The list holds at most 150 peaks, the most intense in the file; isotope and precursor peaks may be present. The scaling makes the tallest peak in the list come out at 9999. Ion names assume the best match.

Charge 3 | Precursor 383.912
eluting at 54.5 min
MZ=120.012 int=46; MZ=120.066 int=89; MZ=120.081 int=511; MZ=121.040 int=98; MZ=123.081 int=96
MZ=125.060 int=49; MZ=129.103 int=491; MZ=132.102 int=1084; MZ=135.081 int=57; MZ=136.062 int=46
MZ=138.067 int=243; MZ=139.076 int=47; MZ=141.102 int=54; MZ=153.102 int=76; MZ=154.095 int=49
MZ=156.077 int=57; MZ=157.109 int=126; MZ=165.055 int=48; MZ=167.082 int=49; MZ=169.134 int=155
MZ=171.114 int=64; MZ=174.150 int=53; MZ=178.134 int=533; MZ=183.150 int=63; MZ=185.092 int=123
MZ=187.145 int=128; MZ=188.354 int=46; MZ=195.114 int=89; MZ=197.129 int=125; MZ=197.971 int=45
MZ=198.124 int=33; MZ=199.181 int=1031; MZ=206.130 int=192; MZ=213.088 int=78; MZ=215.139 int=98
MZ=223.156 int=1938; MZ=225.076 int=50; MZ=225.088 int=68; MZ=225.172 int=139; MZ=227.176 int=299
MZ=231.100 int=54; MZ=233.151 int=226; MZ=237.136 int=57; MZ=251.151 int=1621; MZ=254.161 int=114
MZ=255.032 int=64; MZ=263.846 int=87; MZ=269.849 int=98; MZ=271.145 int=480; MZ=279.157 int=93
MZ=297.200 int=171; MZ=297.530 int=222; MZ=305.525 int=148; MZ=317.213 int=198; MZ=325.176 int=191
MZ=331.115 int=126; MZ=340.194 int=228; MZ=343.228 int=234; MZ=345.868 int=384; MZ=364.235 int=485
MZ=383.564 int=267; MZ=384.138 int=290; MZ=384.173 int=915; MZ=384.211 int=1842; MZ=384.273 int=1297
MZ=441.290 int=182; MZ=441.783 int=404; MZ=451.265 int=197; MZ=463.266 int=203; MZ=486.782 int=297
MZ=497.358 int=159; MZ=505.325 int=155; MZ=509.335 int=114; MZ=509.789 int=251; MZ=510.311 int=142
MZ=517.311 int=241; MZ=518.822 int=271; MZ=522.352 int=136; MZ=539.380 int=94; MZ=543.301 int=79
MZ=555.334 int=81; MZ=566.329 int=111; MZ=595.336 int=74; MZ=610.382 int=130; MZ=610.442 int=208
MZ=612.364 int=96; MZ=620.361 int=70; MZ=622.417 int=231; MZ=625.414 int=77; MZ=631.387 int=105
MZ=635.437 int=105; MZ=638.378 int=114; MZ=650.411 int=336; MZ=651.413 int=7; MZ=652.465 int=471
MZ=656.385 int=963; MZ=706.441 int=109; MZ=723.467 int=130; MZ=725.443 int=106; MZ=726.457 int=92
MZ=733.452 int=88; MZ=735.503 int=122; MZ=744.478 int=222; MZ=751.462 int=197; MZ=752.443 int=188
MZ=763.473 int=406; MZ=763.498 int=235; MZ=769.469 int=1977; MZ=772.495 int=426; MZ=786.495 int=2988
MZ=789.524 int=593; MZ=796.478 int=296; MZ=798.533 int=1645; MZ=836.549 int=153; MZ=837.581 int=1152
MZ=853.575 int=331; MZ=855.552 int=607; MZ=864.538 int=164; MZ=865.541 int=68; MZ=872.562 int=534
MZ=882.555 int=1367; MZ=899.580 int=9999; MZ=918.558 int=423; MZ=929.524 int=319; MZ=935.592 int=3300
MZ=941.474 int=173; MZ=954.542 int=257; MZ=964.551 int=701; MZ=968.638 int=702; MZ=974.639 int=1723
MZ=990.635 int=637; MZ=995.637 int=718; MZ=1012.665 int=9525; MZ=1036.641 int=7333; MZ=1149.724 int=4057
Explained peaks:
132.102  y1
233.151  y2
517.311  y4
786.495  y6
899.580  y7
1012.665  y8
251.151  b2
364.235  b3
317.213  b5^2
789.524  b6
215.139  y2-18
656.385  y5-17
769.469  y6-17
882.555  y7-17
441.290  y7-18^2
441.783  y7-17^2
995.637  y8-17
772.495  b6-17
223.156  a2
1149.724  precursor
199.181  internal LL-28
227.176  internal LL
539.380  internal LLRR
Candidate: HLLLRRQTL 99%
Modifications: none | Molecular formula: C51H92N18O12 | Bonds covered: 7 of 8 | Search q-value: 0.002 | Protein match: Cytochrome P450 4B1 (CYP4B1, P13584) | Position in protein: 31-39 | Neutral mass: 1148.714 Da

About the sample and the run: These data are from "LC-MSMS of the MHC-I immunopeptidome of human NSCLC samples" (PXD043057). Sample: Homo sapiens. Sample conditions: material: lung tumor tissue; clinical group: non-small cell lung carcinoma; extract: MHC class I immunoprecipitation (W6/32), eluted peptides. Note that the peptides were measured with no protease digestion. Measured on orbitrap.